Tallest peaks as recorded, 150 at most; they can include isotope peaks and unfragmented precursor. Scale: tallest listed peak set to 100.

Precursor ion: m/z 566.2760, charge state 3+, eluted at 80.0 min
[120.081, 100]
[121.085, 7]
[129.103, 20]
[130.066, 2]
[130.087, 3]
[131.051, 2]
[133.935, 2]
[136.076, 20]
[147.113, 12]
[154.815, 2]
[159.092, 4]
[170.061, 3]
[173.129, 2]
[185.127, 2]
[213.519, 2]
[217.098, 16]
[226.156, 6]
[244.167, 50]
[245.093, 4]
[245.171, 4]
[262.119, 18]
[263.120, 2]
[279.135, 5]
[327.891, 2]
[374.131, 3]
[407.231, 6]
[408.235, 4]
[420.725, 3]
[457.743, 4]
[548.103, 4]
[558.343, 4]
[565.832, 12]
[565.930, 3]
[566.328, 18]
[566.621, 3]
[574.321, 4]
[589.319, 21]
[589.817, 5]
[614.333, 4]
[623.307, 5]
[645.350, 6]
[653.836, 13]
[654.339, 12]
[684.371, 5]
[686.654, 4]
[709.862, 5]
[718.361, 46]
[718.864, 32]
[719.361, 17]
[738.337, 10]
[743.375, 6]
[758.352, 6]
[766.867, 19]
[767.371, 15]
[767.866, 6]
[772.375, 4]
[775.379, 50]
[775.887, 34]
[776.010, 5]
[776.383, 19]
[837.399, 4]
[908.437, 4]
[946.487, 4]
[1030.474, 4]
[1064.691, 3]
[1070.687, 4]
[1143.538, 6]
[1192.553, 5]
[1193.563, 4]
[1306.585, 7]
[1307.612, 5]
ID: FNEELRAVDSEYPK
Chance of being right: 90%
PTMs: none | Formula: C75H113N19O26 | Monoisotopic mass: 1695.8104 Da | Precursor mass error: -2.5 ppm | Share of listed intensity explained: 76% | Backbone bonds with an ion: 11 of 13 | Protein: Matrix metalloproteinase-14 (MMP14, P50281) | Residues: 438-451 | Taxon: Homo sapiens | Residues whose order the peaks leave open: L5-R6, S10-E11
Fragment assignments: 147.113 y1, 244.167 y2, 407.231 y3, 623.307 y5, 738.337 y6, 837.399 y7, 908.437 y8, 589.319 y10++, 653.836 y11++, 718.361 y12++, 775.379 y13++, 262.119 b2, 129.103 y1-H2O, 130.087 y1-NH3, 226.156 y2-H2O, 245.093 b2-NH3, 374.131 b3-NH3, 772.375 b6-NH3, 1143.538 b10-H2O, 766.867 b13-H2O++, 120.081 imm. F, 136.076 imm. Y, 121.085 imm. F isotope, 245.171 y2 isotope, 263.120 b2 isotope, 589.817 y10++ isotope, 654.339 y11++ isotope, 718.864 y12++ isotope, 719.361 y12++ 2nd isotope, 767.371 b13-H2O++ isotope, 767.866 b13-H2O++ 2nd isotope, 775.887 y13++ isotope, 776.383 y13++ 2nd isotope

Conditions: Sample origin: Homo sapiens. The study compares the secreted proteins (secretome) of parental MDA-MB-231 breast cancer cells and a bone-tropic subclone (1833). Both were grown under normoxia or hypoxia for 24 h. Conditioned media were analysed by label-free proteomics (two repeats) and by SILAC with standard and reverse labelling (two repeats). Sample conditions: strain: MDA-MB-231 bone tropic 1833 subclone; material: conditioned medium (secretome); treatment: normoxia (21% oxygen); time: 24 h; medium: serum-free DMEM; method: label-free. Enzyme used for proteolysis: trypsin. Fragmentation used: HCD.